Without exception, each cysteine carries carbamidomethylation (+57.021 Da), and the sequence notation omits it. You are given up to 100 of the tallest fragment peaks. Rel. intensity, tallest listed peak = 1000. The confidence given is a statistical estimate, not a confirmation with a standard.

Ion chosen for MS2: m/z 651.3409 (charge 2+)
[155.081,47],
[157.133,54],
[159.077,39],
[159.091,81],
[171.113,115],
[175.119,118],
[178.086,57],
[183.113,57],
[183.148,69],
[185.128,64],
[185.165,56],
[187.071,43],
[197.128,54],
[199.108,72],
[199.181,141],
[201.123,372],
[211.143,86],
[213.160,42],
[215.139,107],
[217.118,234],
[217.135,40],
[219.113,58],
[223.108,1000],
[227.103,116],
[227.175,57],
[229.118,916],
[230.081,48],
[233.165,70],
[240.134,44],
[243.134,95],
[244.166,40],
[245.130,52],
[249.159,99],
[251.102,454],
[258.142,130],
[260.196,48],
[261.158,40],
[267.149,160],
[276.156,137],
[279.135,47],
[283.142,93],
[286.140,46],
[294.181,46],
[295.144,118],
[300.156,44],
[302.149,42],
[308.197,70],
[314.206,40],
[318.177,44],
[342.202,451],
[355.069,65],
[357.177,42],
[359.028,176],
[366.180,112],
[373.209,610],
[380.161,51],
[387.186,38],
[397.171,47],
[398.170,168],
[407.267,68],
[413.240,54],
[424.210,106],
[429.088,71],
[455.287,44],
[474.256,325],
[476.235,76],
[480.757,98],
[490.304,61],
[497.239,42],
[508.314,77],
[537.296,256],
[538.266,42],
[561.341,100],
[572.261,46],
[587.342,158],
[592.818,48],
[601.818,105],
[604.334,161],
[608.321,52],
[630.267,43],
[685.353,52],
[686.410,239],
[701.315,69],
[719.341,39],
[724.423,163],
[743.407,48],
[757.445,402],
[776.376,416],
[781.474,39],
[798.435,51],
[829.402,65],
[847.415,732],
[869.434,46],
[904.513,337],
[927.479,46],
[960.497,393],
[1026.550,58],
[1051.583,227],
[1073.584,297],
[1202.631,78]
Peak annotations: 276.156 (y2), 373.209 (y3), 474.256 (y4), 587.342 (y5), 686.410 (y6), 757.445 (y7), 904.513 (y8), 1051.583 (y9), 251.102 (b2), 398.170 (b3), 258.142 (y2-H2O), 380.161 (b3-H2O), 223.108 (a2), 314.206 (int VLT), 366.180 (int FFA)
Proposed sequence: SYFFAVLTPEK, probability 99%
Modifications: none; Chemical formula: C64H92N12O17; Calculated monoisotopic mass: 1300.6703 Da; Error: -2.4 ppm; Share of listed intensity explained: 32%; Bond coverage: 8 of 10; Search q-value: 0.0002; Neutral mass: 1300.667 Da

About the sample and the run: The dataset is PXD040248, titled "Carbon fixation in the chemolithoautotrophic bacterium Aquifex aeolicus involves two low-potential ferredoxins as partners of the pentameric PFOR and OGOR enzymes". The sample was prepared from Aquifex aeolicus. The sample: strain: VF5; material: cells; medium: SME mineral medium with thiosulfate under H2/CO2; time: late exponential phase; extract: total protein extract (5% SDS), S-Trap digestion. The digestion used trypsin. The measurements used Q Exactive as the mass spectrometer and HCD for fragmentation.